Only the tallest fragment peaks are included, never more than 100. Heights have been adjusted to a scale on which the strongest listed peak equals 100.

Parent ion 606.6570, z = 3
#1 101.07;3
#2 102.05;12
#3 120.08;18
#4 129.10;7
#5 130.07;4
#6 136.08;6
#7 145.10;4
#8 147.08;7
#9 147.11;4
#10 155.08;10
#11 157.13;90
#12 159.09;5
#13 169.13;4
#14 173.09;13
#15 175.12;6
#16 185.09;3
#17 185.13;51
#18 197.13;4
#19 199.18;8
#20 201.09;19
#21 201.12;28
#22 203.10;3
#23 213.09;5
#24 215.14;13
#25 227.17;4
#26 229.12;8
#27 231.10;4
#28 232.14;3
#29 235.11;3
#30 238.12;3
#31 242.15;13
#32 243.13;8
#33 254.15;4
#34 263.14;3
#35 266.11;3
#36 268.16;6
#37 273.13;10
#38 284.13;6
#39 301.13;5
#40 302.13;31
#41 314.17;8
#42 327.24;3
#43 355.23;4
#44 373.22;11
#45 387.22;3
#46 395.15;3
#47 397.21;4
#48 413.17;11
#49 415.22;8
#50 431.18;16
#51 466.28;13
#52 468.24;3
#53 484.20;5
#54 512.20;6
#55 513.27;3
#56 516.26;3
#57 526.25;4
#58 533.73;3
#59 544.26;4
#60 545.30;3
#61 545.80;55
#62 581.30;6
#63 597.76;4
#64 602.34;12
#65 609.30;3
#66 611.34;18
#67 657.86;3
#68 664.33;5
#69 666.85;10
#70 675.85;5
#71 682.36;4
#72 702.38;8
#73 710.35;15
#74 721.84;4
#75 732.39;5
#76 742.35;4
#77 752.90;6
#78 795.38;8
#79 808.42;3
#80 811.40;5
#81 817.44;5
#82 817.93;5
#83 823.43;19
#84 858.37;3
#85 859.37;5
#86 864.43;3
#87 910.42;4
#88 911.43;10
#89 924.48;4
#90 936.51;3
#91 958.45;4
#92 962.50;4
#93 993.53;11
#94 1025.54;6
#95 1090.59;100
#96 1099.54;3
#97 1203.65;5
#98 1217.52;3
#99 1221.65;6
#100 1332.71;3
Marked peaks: imm. E at 102.05, y1-H2O at 129.10, imm. Y at 136.08, internal-TA-CO at 145.10, y1 at 147.11, internal-PG at 155.08, a2 at 157.13, internal-TA at 173.09, b2 at 185.13, internal-II-CO at 199.18, internal-AE at 201.09, internal-ET-CO at 203.10, internal-ET-H2O at 213.09, internal-LE-CO at 215.14, internal-II at 227.17, internal-ET at 231.10, internal-LE at 243.13, internal-IPG at 268.16, internal-ETA-H2O at 284.13, internal-ETA at 302.13, b3 at 314.17, a4 at 387.22, b4-H2O at 397.21, b4 at 415.22, internal-ETAE at 431.18, y3 at 466.28, b5-H2O at 468.24, y9^2+ at 545.80, y4 at 581.30, y10^2+ at 602.34, y11-H2O^2+ at 657.86, y12^2+ at 702.38, y5 at 710.35, y13^2+ at 752.90, y14-H2O^2+ at 808.42, y6 at 823.43, y7 at 936.51, y8 at 993.53, y9 at 1090.59, y11 at 1332.71
Candidate: ALETAEIPGIIEDYRK
Confidence: 0.99
Modified residues: none
Monoisotopic mass: 1816.9571 Da
Precursor mass error: -4.3 ppm
Matched intensity: 64%
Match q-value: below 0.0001

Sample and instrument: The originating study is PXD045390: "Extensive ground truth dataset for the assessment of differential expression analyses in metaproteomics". The proteins underwent trypsin digestion. Mass spectrometer Orbitrap Exploris 480, fragmentation HCD.